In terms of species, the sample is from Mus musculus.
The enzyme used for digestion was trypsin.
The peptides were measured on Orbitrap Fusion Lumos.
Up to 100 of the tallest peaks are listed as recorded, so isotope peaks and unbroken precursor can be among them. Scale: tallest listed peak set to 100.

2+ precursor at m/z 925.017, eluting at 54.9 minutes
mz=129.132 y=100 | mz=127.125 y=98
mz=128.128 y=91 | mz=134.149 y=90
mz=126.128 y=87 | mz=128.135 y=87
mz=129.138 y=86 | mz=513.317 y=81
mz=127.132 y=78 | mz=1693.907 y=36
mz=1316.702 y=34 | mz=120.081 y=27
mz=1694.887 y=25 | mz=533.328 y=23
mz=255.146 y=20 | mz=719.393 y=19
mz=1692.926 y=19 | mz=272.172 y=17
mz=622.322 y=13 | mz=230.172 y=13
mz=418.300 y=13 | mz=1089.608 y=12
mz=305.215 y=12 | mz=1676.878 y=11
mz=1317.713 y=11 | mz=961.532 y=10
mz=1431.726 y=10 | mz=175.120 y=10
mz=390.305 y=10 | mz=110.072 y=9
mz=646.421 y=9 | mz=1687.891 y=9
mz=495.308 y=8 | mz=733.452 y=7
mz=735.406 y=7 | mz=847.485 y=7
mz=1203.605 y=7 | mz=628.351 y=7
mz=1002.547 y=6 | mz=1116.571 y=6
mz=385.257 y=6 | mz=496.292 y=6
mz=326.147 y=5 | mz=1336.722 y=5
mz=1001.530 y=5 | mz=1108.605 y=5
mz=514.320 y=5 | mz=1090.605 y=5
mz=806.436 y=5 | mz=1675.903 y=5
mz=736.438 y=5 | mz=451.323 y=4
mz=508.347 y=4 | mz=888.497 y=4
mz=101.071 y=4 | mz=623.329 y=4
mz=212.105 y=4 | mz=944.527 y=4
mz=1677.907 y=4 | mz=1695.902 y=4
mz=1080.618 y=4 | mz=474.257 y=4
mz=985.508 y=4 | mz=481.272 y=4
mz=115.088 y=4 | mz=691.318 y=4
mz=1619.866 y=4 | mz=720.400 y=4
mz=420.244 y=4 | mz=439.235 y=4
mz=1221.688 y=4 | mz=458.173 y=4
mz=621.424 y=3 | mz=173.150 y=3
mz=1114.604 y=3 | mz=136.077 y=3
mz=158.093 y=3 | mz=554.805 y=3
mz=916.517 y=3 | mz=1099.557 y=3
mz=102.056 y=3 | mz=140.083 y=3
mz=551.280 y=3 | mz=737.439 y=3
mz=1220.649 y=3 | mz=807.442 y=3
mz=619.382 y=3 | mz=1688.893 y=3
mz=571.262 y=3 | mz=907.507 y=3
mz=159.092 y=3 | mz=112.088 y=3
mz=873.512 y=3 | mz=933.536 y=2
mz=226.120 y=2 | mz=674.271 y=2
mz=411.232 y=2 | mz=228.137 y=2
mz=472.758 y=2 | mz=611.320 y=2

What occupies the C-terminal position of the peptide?
Arginine, R.

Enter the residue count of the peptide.
Its length is 13 residues.

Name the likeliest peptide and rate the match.
1) (+304.21)-LDLSNNFLDQLPR (very high, 99%)

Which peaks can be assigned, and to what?
* 101.071 = immonium Q
* 112.088 = immonium R-NH3
* 120.081 = immonium F
* 126.128 = reporter
* 127.125 = reporter
* 127.132 = reporter
* 128.128 = reporter
* 128.135 = reporter
* 129.132 = reporter
* 129.138 = reporter
* 134.149 = reporter
* 158.093 = y1-NH3
* 175.120 = y1
* 255.146 = y2-NH3
* 272.172 = y2
* 305.215 = whole tag
* 385.257 = y3
* 390.305 = a1
* 418.300 = b1
* 495.308 = y4-H2O
* 496.292 = y4-NH3
* 513.317 = y4
* 514.320 = y4 isotope
* 533.328 = b2
* 611.320 = y5-NH3
* 628.351 = y5
* 646.421 = b3
* 733.452 = b4
* 847.485 = b5
* 888.497 = y7
* 916.517 = precursor-NH3²⁺
* 933.536 = a6
* 961.532 = b6
* 985.508 = y8-NH3
* 1002.547 = y8
* 1099.557 = y9-NH3
* 1108.605 = b7
* 1116.571 = y9
* 1203.605 = y10
* 1221.688 = b8
* 1316.702 = y11
* 1317.713 = y11 isotope
* 1336.722 = b9
* 1431.726 = y12

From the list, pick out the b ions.
b1, b2, b3, b4, b5, b6, b7, b8 and b9.

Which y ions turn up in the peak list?
y1, y2, y3, y4, y5, y7, y8, y9, y10, y11 and y12.

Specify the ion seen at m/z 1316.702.
The identity of the m/z 1316.702 peak is y11: the last 11 residues (LSNNFLDQLPR), charge 1+.